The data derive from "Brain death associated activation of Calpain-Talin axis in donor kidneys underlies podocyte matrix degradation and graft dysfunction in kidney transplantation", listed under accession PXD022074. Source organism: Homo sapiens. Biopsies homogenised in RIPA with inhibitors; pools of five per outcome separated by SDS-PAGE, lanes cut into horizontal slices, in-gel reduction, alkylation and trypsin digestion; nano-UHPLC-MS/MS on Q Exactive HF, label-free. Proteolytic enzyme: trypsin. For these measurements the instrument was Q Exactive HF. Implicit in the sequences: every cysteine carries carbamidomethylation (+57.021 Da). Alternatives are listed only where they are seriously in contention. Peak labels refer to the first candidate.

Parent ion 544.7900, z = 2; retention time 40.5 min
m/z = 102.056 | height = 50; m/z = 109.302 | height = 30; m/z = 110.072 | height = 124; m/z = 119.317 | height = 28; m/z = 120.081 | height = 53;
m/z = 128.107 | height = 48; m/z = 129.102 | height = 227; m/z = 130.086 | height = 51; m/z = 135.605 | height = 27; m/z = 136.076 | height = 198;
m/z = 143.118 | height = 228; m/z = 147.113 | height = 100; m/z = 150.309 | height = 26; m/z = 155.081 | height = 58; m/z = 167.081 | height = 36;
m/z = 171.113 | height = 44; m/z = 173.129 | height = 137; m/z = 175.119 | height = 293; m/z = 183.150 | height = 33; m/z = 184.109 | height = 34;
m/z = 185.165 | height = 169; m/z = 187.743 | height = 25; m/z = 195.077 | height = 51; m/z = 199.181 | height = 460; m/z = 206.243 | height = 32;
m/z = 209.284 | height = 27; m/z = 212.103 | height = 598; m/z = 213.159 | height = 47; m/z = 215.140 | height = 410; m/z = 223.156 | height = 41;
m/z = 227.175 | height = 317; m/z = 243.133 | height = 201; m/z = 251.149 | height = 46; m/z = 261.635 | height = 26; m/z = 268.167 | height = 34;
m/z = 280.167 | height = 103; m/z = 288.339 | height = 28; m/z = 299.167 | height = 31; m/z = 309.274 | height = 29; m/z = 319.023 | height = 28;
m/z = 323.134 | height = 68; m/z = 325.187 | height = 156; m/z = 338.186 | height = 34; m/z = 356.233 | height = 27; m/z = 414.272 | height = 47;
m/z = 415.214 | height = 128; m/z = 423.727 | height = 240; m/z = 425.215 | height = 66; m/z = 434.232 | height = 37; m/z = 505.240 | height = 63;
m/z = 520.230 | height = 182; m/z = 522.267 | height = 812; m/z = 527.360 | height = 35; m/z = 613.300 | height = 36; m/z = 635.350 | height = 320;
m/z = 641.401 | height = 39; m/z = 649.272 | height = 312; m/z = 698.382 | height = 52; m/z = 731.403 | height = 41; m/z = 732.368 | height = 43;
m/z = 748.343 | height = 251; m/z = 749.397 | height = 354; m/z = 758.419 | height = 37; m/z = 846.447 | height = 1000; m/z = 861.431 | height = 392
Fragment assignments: imm. E at 102.06; imm. Y at 136.08; y1+ at 175.12; internal-PN-CO at 184.11; internal-PN at 212.10; a2+ at 215.14; b2+ at 243.13; y4++ at 261.64; internal-PNL at 325.19; y2+ at 338.19; y7-NH3++ at 415.21; y7++ at 423.73; y3+ at 425.22; y4-NH3+ at 505.24; y4+ at 522.27; y5+ at 635.35; y6-NH3+ at 732.37; y6+ at 749.40; y7+ at 846.45
Match: IEPNLPSYR
Confidence: 99%
Modified residues: none
Theoretical neutral mass: 1087.5662 Da
Intensity explained: 54%
Cleavages seen: 7 of 8
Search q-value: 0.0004
Species: Homo sapiens
Neutral mass: 1087.565 Da
Stretches of unproven order: I1-E2